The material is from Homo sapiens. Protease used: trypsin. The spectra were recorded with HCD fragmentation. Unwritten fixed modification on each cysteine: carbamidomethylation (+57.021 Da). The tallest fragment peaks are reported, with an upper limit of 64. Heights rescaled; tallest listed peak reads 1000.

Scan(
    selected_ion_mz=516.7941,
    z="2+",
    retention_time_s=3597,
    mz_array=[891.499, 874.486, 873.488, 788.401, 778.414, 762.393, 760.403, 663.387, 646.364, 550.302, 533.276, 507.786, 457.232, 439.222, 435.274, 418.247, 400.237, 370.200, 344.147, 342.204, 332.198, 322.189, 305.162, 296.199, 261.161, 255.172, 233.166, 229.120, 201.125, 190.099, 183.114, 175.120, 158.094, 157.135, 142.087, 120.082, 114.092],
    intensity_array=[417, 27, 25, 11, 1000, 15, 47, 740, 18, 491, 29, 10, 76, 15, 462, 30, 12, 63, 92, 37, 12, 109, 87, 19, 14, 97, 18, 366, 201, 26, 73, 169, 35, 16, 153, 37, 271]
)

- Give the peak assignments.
  175.120 y1 +R, 322.189 y2 +F, 435.274 y3 +L, 550.302 y4 +D, 663.387 y5 +L, 332.198 y5^2+, 778.414 y6 +D, 891.499 y7 +L, 142.087 b1 +[+42.0106]-V, 255.172 b2 +L, 370.200 b3 +D, 158.094 y1-17, 305.162 y2-17, 418.247 y3-17, 533.276 y4-17, 646.364 y5-17, 760.403 y6-18, 873.488 y7-18, 114.092 a1, 342.204 a3, 507.786 p-18^2+, 201.125 LD-28 internal, 229.120 LD internal, 233.166 LF-28 internal, 261.161 LF internal, 344.147 DLD internal, 457.232 LDLD internal, 120.082 F immonium, 874.486 y7-18 iso1

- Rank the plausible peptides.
  [+42.0106]-VLDLDLFR, probability 99%

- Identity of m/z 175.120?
  What appears at m/z 175.120 is y1, namely the last residue (R), charge 1+.

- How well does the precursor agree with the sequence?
  Referenced to the computed m/z of 516.7898, the error is +8.2 ppm.

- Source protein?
  Serine--tRNA ligase, cytoplasmic (SARS1, P49591), residues 2 to 9.